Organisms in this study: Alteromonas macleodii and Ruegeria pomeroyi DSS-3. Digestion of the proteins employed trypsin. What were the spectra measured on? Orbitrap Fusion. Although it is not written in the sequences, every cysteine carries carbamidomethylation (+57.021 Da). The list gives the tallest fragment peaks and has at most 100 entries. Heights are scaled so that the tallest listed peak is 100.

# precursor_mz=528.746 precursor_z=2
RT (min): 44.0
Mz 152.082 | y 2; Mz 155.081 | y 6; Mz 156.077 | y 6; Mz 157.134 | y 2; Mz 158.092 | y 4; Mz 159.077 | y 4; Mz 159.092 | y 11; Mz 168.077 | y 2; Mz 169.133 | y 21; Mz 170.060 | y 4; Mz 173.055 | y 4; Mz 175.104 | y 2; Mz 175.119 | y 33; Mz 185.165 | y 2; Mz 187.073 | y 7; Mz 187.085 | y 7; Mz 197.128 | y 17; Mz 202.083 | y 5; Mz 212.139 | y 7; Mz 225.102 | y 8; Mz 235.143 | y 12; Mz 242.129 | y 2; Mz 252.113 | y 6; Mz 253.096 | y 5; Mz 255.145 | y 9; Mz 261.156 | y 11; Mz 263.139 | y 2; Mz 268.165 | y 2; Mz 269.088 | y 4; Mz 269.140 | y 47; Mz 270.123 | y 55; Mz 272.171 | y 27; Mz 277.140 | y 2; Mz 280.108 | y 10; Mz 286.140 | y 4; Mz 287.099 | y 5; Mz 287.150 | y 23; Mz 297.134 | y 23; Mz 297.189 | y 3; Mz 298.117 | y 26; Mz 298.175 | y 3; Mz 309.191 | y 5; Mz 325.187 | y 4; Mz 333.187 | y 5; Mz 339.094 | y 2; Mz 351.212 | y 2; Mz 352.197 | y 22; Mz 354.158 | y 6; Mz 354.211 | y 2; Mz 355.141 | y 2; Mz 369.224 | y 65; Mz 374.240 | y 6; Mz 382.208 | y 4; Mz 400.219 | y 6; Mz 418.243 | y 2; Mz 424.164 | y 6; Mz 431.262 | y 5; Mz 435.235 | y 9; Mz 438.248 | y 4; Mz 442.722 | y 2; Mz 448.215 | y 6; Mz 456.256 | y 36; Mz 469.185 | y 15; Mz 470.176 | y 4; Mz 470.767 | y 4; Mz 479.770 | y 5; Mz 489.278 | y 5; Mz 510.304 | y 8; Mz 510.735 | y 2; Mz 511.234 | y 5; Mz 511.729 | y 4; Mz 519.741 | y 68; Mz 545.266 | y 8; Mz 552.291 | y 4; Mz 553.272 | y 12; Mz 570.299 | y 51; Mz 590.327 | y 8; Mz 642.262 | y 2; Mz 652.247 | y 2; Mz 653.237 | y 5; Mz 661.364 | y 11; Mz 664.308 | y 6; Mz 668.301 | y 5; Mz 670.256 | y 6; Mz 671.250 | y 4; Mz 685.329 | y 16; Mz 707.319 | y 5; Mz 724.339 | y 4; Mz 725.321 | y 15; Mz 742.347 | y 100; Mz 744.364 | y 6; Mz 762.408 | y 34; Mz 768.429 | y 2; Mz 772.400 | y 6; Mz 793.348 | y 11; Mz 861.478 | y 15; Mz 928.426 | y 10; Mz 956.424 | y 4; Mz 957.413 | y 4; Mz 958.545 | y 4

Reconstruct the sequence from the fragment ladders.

Taking the precursor at m/z 528.746 with its charge of 2+, we get a neutral mass of 1055.477 Da.

Reading the y ions from the C-terminus, with water plus a proton (19.018) as the start:
y1 175.119: +156.101 = R
y2 272.171: +97.052 = P
y3 369.224: +97.053 = P
y4 456.256: +87.032 = S
y5 570.299: +114.043 = N
y6 685.329: +115.030 = D
y7 742.347: +57.018 = G
y8 928.426: +186.079 = W
From: last y ion; to: whole peptide (MH+); difference: 128.06 = Q

Matched peptide: QWGDNSPPR. Calculated mass: 1055.478 Da.

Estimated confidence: 0.99
Ion assignments:
158.092 → y1-NH3
159.092 → immonium W
173.055 → int GD
175.119 → y1
202.083 → int NS
255.145 → y2-NH3
272.171 → y2
277.140 → y5-NH3++
287.099 → int GDN
287.150 → a2
297.134 → b2-H2O
298.117 → b2-NH3
351.212 → y3-H2O
352.197 → y3-NH3
354.158 → b3-H2O
355.141 → b3-NH3
369.224 → y3
438.248 → y4-H2O
456.256 → y4
469.185 → b4-H2O
519.741 → p-H2O++
552.291 → y5-H2O
553.272 → y5-NH3
570.299 → y5
668.301 → y6-NH3
670.256 → b6-H2O
685.329 → y6
724.339 → y7-H2O
725.321 → y7-NH3
742.347 → y7
928.426 → y8